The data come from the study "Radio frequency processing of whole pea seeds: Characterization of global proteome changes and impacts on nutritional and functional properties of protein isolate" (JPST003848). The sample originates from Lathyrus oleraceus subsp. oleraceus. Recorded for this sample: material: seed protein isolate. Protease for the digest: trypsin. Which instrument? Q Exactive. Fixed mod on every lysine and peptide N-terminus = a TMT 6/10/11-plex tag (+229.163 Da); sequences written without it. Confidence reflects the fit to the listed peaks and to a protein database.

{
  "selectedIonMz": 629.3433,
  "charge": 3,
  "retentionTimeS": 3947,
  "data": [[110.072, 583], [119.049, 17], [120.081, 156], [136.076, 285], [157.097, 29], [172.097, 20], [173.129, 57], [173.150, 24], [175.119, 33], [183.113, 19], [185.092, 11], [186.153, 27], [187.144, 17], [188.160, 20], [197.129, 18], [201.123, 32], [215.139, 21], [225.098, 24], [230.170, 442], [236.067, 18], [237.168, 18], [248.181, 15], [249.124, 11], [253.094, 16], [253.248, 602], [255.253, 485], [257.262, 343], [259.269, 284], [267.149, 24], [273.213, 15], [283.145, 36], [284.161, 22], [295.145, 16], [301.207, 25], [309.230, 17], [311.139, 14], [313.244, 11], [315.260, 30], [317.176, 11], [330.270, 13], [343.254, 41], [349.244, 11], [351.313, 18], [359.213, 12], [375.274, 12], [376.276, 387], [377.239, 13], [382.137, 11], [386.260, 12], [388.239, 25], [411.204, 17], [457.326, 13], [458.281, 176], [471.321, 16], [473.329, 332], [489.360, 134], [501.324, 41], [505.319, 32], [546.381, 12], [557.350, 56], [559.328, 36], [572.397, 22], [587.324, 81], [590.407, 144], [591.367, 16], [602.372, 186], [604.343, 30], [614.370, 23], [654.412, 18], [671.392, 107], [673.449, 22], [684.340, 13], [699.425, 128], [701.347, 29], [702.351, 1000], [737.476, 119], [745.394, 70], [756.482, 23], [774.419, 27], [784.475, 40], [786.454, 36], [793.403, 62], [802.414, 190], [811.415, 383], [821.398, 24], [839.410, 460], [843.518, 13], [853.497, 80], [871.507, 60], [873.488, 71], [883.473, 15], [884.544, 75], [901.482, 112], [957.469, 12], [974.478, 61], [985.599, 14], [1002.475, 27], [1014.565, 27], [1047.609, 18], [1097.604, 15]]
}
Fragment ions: b4 at 702.35 | immonium H at 110.07 | b5 at 839.41 | tag ion at 230.17 | y1 at 376.28 | a5 at 811.42 | immonium Y at 136.08 | b2 at 458.28 | immonium F at 120.08 | y3 at 590.41 | y2 at 489.36 | y4 at 737.48 | b3 at 587.32 | y5 at 884.54 | a6 at 974.48 | b1 at 343.25 | int(YF-CO) at 283.15 | a3 at 559.33 | a1 at 315.26 | b6 at 1002.48 | int(FF-CO) at 267.15 | int(DH-CO) at 225.10 | b5-H2O at 821.40 | y3-H2O at 572.40 | int(TL) at 215.14 | int(TL-H2O) at 197.13 | y6 at 1047.61 | int(TL-CO) at 187.14 | b5-H2O++ at 411.20 | int(FF) at 295.15 | int(DH) at 253.09 | int(YF) at 311.14 | b4-H2O at 684.34 | int(EDH) at 382.14 | int(FT) at 249.12
What it could be:
1. LDEDHYFFTLK - 0.99
Monoisotopic mass: 1885.0027 Da; Mass error: +2.8 ppm; Explained intensity: 54%; Backbone bonds with an ion: 10 of 10; Taxon: Pisum sativum; Residues the ladder does not order: none